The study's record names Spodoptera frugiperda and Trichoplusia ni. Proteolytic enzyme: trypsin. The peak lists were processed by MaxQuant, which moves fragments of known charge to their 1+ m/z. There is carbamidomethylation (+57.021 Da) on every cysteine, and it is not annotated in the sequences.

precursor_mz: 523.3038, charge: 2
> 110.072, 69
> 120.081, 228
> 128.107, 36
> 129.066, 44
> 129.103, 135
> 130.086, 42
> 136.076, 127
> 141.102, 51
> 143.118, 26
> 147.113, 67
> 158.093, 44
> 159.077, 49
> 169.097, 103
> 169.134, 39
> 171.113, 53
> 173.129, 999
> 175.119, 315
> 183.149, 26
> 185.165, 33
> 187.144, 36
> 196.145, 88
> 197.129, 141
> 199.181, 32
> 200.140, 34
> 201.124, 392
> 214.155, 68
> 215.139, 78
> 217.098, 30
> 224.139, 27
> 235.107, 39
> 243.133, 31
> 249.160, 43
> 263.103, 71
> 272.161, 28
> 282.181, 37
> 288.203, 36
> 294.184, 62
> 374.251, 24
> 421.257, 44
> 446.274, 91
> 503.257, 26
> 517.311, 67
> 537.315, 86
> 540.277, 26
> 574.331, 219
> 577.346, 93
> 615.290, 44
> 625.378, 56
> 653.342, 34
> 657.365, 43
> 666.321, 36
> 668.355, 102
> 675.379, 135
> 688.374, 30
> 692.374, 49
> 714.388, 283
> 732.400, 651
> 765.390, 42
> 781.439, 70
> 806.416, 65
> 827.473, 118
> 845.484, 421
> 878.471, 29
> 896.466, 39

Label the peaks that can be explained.
int. GA = 129.07 | int. IG-CO = 143.12 | y1-NH3 = 158.09 | int. GT = 159.08 | int. IG = 171.11 | a2 = 173.13 | y1 = 175.12 | int. TL-CO = 187.14 | int. TL-H2O = 197.13 | b2 = 201.12 | int. TL = 215.14 | int. IGT = 272.16 | y2 = 288.20 | y4 = 446.27 | y5 = 517.31 | y6 = 574.33 | y7 = 675.38 | y8-H2O = 714.39 | y8 = 732.40 | y9-H2O = 827.47 | y9 = 845.48

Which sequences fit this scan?
SIIGTGAGTLR (0.99)

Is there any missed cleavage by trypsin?
There are none.

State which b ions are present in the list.
b2.

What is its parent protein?
Uncharacterized protein LOC118278781 isoform X1 (LOC118278781, A0A9R0E6S7, Spodoptera frugiperda), residues 423 to 433 (other genes whose proteins hold it: 1).

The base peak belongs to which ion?
m/z 173.129 is assigned as a2, that is, the first 2 residues (SI), charge 1+, minus CO.